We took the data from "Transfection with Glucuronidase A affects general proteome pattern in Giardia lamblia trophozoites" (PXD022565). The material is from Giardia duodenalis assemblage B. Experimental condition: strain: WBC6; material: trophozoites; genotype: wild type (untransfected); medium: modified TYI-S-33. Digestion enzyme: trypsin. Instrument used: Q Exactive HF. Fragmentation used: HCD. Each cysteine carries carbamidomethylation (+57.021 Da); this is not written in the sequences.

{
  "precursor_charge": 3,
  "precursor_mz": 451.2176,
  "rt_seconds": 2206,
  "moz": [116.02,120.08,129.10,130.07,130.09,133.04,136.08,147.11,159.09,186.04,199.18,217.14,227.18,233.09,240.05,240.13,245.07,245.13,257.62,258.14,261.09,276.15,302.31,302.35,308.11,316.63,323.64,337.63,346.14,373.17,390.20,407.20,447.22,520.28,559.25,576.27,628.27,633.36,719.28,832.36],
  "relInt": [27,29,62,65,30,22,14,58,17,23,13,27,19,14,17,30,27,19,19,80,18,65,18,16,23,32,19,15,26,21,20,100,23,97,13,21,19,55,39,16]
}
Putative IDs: {"KEDWCLLMEK": "secure"}
Elemental formula: C59H94N14O18S2
Calculated monoisotopic mass: 1350.6312 Da
Error: -0.2 ppm
Backbone bonds with an ion: 8 of 9
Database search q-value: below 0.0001
Protein: Putative annexin repeat protein (QR46_3708, A0A132NQN7)
Position in protein: 148-157
Taxon: Giardia duodenalis
Measured neutral mass: 1350.631 Da
Annotated peaks: {"147.11": "y1 +K", "276.15": "y2 +E", "407.20": "y3 +M", "520.28": "y4 +L", "633.36": "y5 +L", "258.14": "b2 +KE", "373.17": "b3 +D", "559.25": "b4 +W", "719.28": "b5 +C", "832.36": "b6 +L", "129.10": "y1-H2O", "130.09": "y1-NH3", "240.13": "b2-H2O", "199.18": "internal-LL-CO", "217.14": "internal-LM-CO", "227.18": "internal-LL", "233.09": "internal-ME-CO", "245.07": "internal-ED", "245.13": "internal-LM", "261.09": "internal-ME", "133.04": "immonium C(cam)", "159.09": "immonium W"}